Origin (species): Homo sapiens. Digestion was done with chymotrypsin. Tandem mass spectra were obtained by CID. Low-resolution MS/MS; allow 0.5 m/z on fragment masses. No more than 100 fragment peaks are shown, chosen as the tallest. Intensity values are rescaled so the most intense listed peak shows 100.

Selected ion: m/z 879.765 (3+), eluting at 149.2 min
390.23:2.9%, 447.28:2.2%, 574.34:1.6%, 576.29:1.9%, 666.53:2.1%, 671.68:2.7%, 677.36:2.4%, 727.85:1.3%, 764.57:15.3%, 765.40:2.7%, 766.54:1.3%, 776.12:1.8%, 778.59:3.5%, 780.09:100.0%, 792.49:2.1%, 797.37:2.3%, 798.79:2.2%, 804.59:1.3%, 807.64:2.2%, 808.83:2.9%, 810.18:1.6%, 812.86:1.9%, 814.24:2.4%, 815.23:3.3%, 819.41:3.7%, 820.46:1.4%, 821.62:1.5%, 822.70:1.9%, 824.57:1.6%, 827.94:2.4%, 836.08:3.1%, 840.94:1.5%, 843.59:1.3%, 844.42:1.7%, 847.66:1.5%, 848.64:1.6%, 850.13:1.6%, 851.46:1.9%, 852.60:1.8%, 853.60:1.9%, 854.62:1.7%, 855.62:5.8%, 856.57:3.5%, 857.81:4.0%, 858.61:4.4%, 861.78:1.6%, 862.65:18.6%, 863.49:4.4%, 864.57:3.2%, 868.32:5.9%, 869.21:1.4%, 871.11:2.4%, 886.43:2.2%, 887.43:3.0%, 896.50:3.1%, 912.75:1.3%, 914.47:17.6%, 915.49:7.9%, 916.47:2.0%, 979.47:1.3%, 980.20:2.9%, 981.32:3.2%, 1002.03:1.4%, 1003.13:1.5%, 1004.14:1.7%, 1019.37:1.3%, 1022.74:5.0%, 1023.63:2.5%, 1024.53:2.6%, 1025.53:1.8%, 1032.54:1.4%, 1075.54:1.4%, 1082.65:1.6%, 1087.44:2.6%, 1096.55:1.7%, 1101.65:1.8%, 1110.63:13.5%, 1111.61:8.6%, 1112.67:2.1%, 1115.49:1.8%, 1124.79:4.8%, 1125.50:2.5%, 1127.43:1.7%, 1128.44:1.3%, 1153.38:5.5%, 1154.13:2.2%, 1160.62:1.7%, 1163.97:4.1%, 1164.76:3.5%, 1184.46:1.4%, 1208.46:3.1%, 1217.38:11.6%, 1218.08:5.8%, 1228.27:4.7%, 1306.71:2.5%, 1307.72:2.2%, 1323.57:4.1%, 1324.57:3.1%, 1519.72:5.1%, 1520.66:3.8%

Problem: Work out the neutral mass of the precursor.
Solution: 2636.273 Da, the result of (m/z minus 1.00728) times 3.

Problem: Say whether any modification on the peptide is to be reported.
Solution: Yes, list carbamidomethylation on C15.

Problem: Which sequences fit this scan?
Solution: LIYPSGPSVPVPVFC[+57.0215]DMTTEGGKW (99%)

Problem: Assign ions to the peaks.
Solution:
  447.28 y4
  677.36 y6
  764.57 y13 2+
  797.37 b8-H2O
  807.64 b15 2+
  862.65 y15 2+
  896.50 b9-H2O
  914.47 b9
  915.49 b9 iso1
  1024.53 y9
  1025.53 y9 iso1
  1110.63 b11
  1111.61 b11 iso1
  1217.38 b23 2+
  1306.71 b13
  1307.72 b13 iso1

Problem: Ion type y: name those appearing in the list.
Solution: y4, y6, y9, y13 and y15.

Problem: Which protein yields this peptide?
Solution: Microfibril-associated glycoprotein 4 (MFAP4, P55083), residues 56 to 79.